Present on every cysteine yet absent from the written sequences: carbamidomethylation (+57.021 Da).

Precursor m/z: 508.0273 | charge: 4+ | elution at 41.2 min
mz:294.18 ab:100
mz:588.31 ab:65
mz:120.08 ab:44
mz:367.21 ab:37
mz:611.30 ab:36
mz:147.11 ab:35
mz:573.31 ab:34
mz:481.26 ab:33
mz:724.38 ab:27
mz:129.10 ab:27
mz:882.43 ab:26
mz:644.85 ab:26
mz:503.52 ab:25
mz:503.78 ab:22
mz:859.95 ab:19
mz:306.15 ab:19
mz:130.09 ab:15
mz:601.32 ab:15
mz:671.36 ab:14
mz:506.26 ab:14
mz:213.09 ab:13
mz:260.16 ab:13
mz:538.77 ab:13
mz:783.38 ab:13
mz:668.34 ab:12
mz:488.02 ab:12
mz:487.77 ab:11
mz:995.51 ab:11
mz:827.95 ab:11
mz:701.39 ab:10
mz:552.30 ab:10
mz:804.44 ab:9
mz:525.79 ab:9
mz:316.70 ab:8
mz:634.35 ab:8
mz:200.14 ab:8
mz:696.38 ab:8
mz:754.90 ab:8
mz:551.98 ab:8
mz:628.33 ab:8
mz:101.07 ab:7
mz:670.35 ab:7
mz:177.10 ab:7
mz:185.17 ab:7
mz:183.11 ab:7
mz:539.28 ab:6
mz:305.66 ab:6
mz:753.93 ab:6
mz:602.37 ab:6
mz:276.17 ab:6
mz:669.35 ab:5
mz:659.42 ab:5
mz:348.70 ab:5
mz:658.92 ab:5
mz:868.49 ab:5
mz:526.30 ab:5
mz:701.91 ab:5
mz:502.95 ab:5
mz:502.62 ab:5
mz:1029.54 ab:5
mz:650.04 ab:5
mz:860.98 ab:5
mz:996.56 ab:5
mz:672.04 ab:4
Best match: QVRPM(+15.99)LLVDDRALPDFK 99%
Modified residues: oxidation on M5
Chemical formula: C90H149N25O26S
Monoisotopic mass: 2028.0826 Da
Error: -1.2 ppm
Share of listed intensity explained: 67%
Cleavages seen: 10 of 16
Protein: Haloacid dehalogenase-like hydrolase domain-containing protein 2 (HDHD2, Q9H0R4)
Taxon: Homo sapiens
Precursor neutral mass: 2028.080 Da
Order taken from the database: R3-M5, D10-L13, P14-D15
Labelled peaks: 147.11 (y1), 294.18 (y2), 506.26 (y4), 481.26 (y8^2+), 538.77 (y9^2+), 588.31 (y10^2+), 644.85 (y11^2+), 701.39 (y12^2+), 601.32 (y15^3+), 634.35 (y16^3+), 628.33 (b5), 129.10 (y1-H2O), 130.09 (y1-NH3), 276.17 (y2-H2O), 367.21 (b3-NH3), 611.30 (b5-NH3), 305.66 (b5-H2O^2+), 306.15 (b5-NH3^2+), 724.38 (b6-NH3), 525.79 (b9-H2O^2+), 859.95 (b15-NH3^2+), 101.07 (a1), 200.14 (a2), 503.52 (precursor-H2O^4+), 503.78 (precursor-NH3^4+), 213.09 (int(PD)), 120.08 (Imm-F)

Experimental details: Sampled organism(s): Homo sapiens. Proteins were digested with trypsin. Method used for fragmentation: HCD.